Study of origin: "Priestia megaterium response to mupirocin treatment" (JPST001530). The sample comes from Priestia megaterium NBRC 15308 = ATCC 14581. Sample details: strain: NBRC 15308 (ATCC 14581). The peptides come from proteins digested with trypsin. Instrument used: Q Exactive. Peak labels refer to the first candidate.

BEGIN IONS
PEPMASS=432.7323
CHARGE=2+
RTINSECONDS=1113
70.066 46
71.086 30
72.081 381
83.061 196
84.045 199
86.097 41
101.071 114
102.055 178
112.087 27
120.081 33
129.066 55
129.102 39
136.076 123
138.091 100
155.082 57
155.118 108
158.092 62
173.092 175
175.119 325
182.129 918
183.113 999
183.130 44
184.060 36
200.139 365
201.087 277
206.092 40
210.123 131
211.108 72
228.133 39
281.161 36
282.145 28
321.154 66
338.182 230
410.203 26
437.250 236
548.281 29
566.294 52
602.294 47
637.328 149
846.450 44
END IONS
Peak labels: 175.119 (y(1)) | 338.182 (y(2)) | 437.250 (y(3)) | 566.294 (y(4)) | 637.328 (y(5)) | 228.133 (b(2)) | 158.092 (y(1)-NH3) | 321.154 (y(2)-NH3) | 548.281 (y(4)-H2O) | 210.123 (b(2)-H2O) | 211.108 (b(2)-NH3) | 281.161 (b(3)-H2O) | 282.145 (b(3)-NH3) | 410.203 (b(4)-H2O) | 101.071 (a(1)) | 200.139 (a(2)) | 173.092 (AE-CO internal) | 201.087 (AE internal) | 72.081 (V immonium) | 84.045 (E-H2O immonium) | 102.055 (E immonium) | 112.087 (R-NH3 immonium) | 136.076 (Y immonium)
Sequence: QVAEVYR
ID confidence: 0.99
PTMs: none
Elemental formula: C38H61N11O12
Precursor mass error: -0.1 ppm
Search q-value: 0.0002
Precursor neutral mass: 863.450 Da
Residues the ladder does not order: Q1-V2